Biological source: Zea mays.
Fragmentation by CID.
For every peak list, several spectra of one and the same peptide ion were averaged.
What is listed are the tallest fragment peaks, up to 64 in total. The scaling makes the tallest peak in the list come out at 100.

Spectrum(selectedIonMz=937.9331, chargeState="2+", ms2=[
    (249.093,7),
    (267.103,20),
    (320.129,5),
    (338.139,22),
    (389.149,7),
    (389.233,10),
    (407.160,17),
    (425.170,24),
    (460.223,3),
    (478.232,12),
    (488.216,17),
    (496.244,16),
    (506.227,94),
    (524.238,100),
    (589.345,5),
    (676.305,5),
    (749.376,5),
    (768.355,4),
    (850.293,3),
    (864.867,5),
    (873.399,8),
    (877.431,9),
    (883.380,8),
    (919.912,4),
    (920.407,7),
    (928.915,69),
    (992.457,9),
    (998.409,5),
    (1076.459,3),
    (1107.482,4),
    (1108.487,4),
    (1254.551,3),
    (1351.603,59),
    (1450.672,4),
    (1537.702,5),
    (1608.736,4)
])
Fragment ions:
- b2-18, 249.093
- b2, 267.103
- b3-18, 320.129
- b3, 338.139
- y3, 389.233
- b4-18, 407.160
- b4, 425.170
- y8-17^2+, 488.216
- a5, 496.244
- b5-18, 506.227
- b5, 524.238
- y5, 589.345
- y11^2+, 676.305
- y6, 749.376
- b7, 768.355
- b15^2+, 864.867
- y15^2+, 873.399
- y7, 877.431
- b8, 883.380
- parent-18^2+, 928.915
- y8, 992.457
- b9, 998.409
- y9, 1107.482
- y9 M+1, 1108.487
- y10, 1254.551
- y11, 1351.603
- y12, 1450.672
- y13, 1537.702
- y14, 1608.736
Best hit: EHASVPFDDQC[+57.0215]SILEK [confident, 99%]
PTMs: carbamidomethylation on C11; Formula: C80H123N21O29S; Calculated mass: 1873.8516 Da; Bond coverage: 13 of 15; Order not shown by the fragments: S12-I13, L14-E15